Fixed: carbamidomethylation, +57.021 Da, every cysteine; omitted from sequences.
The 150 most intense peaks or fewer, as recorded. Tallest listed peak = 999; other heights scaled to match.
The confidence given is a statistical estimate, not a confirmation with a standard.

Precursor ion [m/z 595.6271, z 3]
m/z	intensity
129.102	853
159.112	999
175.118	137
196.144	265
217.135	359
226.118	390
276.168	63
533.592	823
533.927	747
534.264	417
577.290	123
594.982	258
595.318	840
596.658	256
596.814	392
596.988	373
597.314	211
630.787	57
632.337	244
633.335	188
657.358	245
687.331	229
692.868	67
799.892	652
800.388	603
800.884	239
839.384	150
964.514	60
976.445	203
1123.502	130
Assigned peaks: 175.118 y1 +R; 577.290 y5; 839.384 y7 +FD; 976.445 y8 +H; 1123.502 y9 +F; 630.787 y10²⁺ +H; 687.331 y11²⁺ +L; 799.892 y13²⁺ +PQ; 533.592 y13³⁺; 159.112 a2; 226.118 internal PQ; 533.927 y13³⁺ iso1; 534.264 y13³⁺ iso2; 800.388 y13²⁺ iso1; 800.884 y13²⁺ iso2
Top hit: SVPQLHFHFDESVSR
Assignment confidence: very high, 99%
Modified residues: none
Elemental formula: C80H117N23O24
Precursor error: -2.6 ppm
Cleavages seen: 8 of 14
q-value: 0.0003
Protein: Ribosome-binding factor A (rbfA, Q88DV8)
Species: Pseudomonas putida

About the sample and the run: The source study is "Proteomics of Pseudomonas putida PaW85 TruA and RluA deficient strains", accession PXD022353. The material is from Pseudomonas putida KT2440. Protein digestion was performed with trypsin. Data acquired on LTQ Orbitrap XL.